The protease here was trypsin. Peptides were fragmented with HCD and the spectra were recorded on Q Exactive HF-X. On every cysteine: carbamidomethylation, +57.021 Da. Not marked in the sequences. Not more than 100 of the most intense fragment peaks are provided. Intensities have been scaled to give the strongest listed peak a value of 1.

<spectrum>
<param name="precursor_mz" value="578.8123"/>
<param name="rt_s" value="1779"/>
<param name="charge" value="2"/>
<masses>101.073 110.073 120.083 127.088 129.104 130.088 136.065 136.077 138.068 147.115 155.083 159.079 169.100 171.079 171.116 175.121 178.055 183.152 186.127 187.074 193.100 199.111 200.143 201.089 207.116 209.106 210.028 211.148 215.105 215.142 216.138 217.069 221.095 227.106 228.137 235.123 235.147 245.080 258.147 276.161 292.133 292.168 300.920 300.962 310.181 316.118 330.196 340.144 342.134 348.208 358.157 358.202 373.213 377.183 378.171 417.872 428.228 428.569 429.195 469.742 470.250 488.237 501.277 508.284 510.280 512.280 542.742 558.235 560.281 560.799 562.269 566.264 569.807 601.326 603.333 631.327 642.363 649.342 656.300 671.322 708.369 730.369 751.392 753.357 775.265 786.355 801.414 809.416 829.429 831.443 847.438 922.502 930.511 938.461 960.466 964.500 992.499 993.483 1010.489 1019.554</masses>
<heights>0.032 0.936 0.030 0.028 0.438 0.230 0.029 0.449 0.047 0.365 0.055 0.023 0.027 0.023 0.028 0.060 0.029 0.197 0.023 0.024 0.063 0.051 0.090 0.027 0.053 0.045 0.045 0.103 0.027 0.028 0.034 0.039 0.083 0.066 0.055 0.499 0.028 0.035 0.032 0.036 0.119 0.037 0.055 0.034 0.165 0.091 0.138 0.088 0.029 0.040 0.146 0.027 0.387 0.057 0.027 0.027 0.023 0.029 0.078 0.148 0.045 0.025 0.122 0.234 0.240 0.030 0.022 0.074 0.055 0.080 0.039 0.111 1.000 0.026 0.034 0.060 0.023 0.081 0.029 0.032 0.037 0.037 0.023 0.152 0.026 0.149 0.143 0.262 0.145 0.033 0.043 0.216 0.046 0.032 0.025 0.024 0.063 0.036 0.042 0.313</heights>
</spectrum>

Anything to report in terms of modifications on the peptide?
No modifications to list.

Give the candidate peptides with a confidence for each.
HPLTEAPTYK
ID confidence: near certain, 99%

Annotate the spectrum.
147.115 -> y1 | 310.181 -> y2 | 508.284 -> y4 | 708.369 -> y6 | 809.416 -> y7 | 922.502 -> y8 | 1019.554 -> y9 | 510.280 -> y9^2 | 235.123 -> b2 | 348.208 -> b3 | 649.342 -> b6 | 847.438 -> b8 | 129.104 -> y1-H2O | 130.088 -> y1-NH3 | 292.168 -> y2-H2O | 501.277 -> y9-H2O^2 | 330.196 -> b3-H2O | 631.327 -> b6-H2O | 829.429 -> b8-H2O | 992.499 -> b9-H2O | 569.807 -> precursor-H2O^2 | 169.100 -> internal AP | 171.116 -> internal PT-CO | 183.152 -> internal PL-CO | 199.111 -> internal PT | 201.089 -> internal EA | 211.148 -> internal PL | 215.142 -> internal LT | 512.280 -> internal PLTEA | 110.073 -> H immonium | 136.077 -> Y immonium
Probably mixed in: GYHAEIDPEK, 2+, precursor 579.78. Ions: 221.095 -> b2 | 276.161 -> y2 | 358.157 -> b3 | 373.213 -> y3 | 429.195 -> b4 | 558.235 -> b5 | 601.326 -> y5 | 671.322 -> b6 | 730.369 -> y6 | 786.355 -> b7 | 801.414 -> y7